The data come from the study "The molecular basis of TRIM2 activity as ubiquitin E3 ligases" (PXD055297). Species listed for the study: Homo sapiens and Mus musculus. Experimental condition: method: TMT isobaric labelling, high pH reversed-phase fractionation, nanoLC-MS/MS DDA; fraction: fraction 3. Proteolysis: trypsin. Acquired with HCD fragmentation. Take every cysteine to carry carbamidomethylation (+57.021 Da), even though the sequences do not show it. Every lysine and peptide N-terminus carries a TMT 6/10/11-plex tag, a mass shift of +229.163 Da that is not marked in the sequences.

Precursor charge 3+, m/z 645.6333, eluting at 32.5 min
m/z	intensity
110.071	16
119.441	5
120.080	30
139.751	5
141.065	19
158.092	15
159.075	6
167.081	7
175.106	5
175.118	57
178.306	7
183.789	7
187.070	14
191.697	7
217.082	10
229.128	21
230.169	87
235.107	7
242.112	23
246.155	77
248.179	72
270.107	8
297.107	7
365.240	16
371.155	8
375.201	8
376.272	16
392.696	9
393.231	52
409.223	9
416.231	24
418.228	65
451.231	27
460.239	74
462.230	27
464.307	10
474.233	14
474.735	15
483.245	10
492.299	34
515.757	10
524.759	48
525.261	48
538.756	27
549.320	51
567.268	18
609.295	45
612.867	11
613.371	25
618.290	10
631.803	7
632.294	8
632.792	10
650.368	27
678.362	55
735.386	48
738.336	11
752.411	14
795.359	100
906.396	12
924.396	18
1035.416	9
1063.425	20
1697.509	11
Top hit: YVGEGM(ox)EEGEFSEAR (0.90)
Mods: oxidation on M6
Theoretical neutral mass: 1933.8567 Da
Matched intensity: 53%
Bonds covered: 13 of 14
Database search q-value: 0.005
Observed mass: 1933.878 Da
Order not shown by the fragments: M6-E7
Peak assignments:
795.359	y7
230.169	cleaved tag
246.155	y2
175.118	y1
678.362	b4
393.231	b1
549.320	b3
735.386	b5
609.295	y5
492.299	b2
120.080	imm(F)
650.368	a4
462.230	y4
229.128	y2-NH3
924.396	y8
365.240	a1
158.092	y1-NH3
187.070	internal GE
906.396	y8-H2O
738.336	y6
464.307	a2
217.082	internal SE
375.201	y3
235.107	internal FS
159.075	internal GE-CO